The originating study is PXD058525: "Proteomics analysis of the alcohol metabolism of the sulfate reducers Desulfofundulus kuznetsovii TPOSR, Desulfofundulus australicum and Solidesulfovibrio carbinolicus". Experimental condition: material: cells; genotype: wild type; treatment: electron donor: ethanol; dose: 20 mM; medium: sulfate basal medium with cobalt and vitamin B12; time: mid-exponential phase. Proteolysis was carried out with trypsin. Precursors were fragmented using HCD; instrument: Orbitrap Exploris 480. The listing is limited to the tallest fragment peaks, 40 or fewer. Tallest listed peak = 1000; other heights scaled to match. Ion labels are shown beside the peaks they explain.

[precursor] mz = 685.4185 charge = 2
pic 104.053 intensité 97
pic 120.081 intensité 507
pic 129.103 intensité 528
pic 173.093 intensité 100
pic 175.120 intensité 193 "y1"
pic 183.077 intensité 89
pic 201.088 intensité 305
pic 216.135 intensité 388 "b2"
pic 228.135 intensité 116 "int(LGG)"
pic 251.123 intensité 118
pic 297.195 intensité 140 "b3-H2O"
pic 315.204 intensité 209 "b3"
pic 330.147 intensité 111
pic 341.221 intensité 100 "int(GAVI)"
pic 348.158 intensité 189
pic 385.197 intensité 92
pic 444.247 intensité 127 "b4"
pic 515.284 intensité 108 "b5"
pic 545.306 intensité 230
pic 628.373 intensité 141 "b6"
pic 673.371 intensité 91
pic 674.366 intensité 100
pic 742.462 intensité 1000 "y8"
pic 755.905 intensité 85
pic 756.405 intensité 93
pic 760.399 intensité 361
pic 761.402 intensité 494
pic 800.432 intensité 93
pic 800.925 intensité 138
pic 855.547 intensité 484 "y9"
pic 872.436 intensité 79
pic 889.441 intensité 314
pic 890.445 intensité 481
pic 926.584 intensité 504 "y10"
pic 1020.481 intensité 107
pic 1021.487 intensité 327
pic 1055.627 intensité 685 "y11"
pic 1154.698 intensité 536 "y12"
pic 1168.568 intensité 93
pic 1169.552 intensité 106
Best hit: SKVEALGGAVIAVR [highly likely, 90%]
Modifications: none
Elemental formula: C60H108N18O18
Error: +9.9 ppm
Intensity explained: 47%
Source protein: Trehalose-binding protein (C3Y92_16365, A0A4P6I443)
Residues: 405-418
Observed mass: 1368.822 Da
Probable co-eluting peptide: EAFMESQGALER (2+, m/z 684.32): 201.088: b2; 348.158: b3; 545.306: y5; 673.371: y6; 760.399: y7; 889.441: y8; 1020.481: y9